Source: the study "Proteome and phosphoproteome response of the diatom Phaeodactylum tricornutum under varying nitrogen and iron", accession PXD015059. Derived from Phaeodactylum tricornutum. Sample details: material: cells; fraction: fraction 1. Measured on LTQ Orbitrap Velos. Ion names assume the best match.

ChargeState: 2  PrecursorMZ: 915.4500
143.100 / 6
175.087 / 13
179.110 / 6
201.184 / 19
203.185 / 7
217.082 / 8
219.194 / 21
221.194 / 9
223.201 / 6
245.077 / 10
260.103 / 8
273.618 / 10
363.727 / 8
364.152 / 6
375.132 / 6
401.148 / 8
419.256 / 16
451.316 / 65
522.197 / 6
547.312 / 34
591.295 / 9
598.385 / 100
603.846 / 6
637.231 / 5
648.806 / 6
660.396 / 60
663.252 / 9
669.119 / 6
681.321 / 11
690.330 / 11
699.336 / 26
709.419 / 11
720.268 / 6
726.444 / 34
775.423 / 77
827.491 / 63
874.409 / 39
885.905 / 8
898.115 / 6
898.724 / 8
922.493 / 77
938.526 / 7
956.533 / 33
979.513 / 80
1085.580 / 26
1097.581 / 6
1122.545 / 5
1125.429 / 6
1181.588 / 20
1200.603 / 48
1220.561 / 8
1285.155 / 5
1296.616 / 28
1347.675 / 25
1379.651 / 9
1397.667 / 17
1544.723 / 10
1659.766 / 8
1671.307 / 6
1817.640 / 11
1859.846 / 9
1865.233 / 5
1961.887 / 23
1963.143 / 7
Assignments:
ion	m/z
y1	451.316
y2	598.385
y3	726.444
y7	1296.616
y7++	648.806
b1	419.256
y3-NH3	709.419
Ranked matches:
1. [+304.2054]-NDELT[+79.9663]M[+15.9949]QFK[+304.2054] - 99%
Molecular formula: C62[13C]14H125N18[15N]2O27PS
Calculated monoisotopic mass: 1828.8892 Da
Precursor mass error: -2.0 ppm
Bonds covered: 5 of 8
Observed mass: 1828.885 Da
Order taken from the database: E3-M6